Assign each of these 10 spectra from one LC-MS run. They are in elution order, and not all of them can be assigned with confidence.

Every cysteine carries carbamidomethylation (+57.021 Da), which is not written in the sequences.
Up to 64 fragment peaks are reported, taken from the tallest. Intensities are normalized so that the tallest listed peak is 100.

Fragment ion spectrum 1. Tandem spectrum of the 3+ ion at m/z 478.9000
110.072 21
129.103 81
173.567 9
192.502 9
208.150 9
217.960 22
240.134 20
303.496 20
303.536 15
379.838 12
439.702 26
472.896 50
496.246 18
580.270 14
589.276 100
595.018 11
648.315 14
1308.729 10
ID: none found

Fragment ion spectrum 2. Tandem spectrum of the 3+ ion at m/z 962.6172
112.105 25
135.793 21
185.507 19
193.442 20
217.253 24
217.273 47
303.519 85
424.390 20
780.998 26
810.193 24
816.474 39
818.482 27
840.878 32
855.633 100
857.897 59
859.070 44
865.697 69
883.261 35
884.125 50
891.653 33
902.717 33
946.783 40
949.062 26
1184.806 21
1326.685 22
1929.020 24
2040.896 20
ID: no reliable match

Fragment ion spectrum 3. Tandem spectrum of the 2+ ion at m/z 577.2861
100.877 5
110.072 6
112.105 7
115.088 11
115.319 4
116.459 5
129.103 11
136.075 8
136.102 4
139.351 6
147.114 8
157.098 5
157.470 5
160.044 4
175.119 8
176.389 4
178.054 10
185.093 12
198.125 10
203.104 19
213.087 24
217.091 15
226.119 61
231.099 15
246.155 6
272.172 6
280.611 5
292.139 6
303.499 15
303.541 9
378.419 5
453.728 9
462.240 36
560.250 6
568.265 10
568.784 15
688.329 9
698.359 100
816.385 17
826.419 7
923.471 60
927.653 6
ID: no peptide assigned

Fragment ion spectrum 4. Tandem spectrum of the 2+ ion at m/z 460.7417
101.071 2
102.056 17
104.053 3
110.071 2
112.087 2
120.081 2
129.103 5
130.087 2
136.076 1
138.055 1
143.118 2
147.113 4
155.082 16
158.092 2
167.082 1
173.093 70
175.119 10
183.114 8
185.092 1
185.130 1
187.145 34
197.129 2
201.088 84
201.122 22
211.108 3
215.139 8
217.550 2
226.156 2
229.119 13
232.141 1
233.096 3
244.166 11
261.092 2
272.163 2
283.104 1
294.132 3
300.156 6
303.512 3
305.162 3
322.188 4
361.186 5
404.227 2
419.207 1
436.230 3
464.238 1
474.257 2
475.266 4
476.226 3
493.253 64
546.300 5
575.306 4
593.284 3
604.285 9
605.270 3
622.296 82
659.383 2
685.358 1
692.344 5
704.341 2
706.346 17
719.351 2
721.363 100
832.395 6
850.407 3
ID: TIMTTEPK
Assignment confidence: 85%
PTMs: none | Molecular formula: C39H69N9O14S | Calculated monoisotopic mass: 919.4685 Da | Error: +0.4 ppm
Peak identities: imm(E) at 102.056 | imm(M) at 104.053 | y1-18 at 129.103 | y1-17 at 130.087 | y1 at 147.113 | a2 at 187.145 | b2-18 at 197.129 | b2 at 215.139 | y2-18 at 226.156 | y4-17^2+ at 229.119 | y2 at 244.166 | y4 at 474.257 | y5 at 575.306 | y6 at 706.346

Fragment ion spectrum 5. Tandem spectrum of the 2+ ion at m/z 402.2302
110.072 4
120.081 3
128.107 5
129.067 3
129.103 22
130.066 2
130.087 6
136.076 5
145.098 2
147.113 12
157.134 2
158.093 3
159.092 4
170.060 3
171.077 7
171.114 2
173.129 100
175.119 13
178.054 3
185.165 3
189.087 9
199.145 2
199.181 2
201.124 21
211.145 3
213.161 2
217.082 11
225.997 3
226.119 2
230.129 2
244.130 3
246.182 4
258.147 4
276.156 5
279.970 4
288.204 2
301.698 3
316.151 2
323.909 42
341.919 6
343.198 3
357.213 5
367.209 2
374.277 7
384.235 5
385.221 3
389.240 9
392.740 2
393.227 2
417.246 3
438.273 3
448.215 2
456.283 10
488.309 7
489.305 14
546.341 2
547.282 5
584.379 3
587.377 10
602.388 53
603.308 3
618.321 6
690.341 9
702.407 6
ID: ISDVLEK
Assignment confidence: 65%
Peak identities: y1-18 at 129.103 | y1-17 at 130.087 | y1 at 147.113 | a2 at 173.129 | b2 at 201.124 | y2-18 at 258.147 | y2 at 276.156 | b3 at 316.151 | y3 at 389.240 | precursor-18^2+ at 393.227 | y4 at 488.309

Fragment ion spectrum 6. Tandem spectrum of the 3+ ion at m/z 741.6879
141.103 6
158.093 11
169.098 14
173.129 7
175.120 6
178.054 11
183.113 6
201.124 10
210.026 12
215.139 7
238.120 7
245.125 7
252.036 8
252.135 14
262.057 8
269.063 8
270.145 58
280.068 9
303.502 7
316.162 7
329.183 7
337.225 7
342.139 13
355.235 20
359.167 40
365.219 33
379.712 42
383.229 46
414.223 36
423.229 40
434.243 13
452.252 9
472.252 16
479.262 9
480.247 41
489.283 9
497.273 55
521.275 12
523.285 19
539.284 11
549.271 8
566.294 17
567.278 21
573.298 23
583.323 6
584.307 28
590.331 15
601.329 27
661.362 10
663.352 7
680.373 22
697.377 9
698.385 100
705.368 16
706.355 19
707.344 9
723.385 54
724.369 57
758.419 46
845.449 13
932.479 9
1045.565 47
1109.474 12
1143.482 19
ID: unidentified

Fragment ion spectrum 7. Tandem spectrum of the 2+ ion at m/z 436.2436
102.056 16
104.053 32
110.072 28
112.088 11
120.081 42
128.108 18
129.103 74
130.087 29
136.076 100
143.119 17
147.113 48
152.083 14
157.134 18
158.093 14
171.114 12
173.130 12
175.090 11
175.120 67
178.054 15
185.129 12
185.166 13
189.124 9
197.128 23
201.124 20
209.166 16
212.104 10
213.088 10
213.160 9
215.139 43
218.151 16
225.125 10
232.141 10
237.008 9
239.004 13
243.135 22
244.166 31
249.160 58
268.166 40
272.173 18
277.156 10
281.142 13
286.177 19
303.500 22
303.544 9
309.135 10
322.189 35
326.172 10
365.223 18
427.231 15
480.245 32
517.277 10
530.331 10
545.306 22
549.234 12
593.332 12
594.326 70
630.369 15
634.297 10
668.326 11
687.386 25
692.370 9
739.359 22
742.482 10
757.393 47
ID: unidentified

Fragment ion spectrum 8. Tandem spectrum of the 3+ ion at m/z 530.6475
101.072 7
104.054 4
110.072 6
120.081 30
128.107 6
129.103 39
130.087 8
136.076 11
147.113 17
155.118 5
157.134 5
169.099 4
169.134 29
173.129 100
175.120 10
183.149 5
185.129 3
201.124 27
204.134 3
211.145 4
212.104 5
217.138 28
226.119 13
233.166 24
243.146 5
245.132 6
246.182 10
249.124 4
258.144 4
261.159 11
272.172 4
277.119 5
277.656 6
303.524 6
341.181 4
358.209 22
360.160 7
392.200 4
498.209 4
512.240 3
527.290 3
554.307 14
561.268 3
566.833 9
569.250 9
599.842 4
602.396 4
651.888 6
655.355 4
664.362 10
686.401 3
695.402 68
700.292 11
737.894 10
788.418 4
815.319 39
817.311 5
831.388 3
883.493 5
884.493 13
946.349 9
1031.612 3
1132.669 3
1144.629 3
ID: unidentified

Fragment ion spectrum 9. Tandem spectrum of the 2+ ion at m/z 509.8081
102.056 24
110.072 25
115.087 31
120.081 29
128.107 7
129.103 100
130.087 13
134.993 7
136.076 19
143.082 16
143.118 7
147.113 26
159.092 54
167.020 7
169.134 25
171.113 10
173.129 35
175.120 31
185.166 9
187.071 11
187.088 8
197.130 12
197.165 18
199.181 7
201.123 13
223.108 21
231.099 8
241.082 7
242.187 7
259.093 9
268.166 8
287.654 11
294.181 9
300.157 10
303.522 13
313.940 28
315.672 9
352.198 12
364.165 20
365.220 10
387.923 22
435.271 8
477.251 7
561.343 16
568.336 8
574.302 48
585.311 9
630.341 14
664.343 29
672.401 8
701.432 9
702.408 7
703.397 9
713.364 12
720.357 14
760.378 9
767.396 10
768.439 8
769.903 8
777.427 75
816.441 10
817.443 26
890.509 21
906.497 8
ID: KIIGGDFIR
Assignment confidence: 85%
PTMs: none | Molecular formula: C47H79N13O12 | Calculated monoisotopic mass: 1017.5971 Da | Error: +4.4 ppm | Protein: GMP synthase [glutamine-hydrolyzing] (guaA, A0ABT6TQW2) | Protein positions: 296-304
Peak identities: imm(F) at 120.081 | y1 at 175.120 | b2 at 242.187 | y3 at 435.271 | y6 at 664.343 | y7 at 777.427 | y8 at 890.509

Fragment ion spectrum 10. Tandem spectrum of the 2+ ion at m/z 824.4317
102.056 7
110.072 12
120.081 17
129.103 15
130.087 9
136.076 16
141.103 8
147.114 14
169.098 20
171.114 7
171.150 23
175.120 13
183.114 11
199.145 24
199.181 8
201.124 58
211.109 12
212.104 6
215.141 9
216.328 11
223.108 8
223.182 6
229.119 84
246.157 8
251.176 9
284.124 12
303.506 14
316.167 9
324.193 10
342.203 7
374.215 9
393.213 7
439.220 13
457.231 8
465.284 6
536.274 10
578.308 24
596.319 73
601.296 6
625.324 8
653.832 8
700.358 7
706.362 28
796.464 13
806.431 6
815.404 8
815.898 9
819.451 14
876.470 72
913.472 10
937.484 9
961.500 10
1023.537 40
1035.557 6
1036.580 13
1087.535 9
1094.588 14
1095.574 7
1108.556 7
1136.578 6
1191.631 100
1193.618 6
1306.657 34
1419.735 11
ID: not identified

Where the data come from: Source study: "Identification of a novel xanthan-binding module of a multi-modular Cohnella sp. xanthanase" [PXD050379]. Taxon: Cohnella sp. Sample details: strain: 56 VKM B-36720; genome: JAZDQE000000000; material: culture supernatant (secretome); extract: in-gel tryptic digest. Enzyme used for proteolysis: trypsin. MS2 spectra: HCD, acquired on Q Exactive HF.